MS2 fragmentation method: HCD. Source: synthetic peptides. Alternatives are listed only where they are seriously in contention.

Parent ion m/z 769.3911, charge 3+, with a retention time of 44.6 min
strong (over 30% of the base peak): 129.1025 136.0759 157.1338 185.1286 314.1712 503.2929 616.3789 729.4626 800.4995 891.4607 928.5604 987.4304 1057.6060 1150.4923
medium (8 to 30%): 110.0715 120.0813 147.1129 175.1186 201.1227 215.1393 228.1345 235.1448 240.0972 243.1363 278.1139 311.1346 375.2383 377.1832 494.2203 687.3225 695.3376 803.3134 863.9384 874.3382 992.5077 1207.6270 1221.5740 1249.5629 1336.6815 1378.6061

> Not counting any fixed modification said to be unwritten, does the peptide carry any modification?
Yes, modified as follows: carbamidomethylation on C3.

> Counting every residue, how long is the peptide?
Number of residues: 20.

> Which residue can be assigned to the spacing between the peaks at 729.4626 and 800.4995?
The observed gap, 71.0369, agrees with the residue mass of alanine (A), 71.0371.

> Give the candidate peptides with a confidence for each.
  IAC[+57.0215]RGENADYVEQAIIQTVR 99%

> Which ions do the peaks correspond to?
175.1186 is y1, 375.2383 is y3, 503.2929 is y4, 616.3789 is y5, 729.4626 is y6, 800.4995 is y7, 928.5604 is y8, 1057.6060 is y9, 185.1286 is b2, 687.3225 is b6, 987.4304 is b9, 494.2203 is b9²⁺, 1150.4923 is b10, 1249.5629 is b11, 1378.6061 is b12, 157.1338 is a2, 1221.5740 is a11, 201.1227 is internal TV, 136.0759 is imm(Y)

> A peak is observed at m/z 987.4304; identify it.
At m/z 987.4304 the ion is b9, which denotes the first 9 residues (IACRGENAD), charge 1+.

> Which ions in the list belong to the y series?
y1, y3, y4, y5, y6, y7, y8 and y9.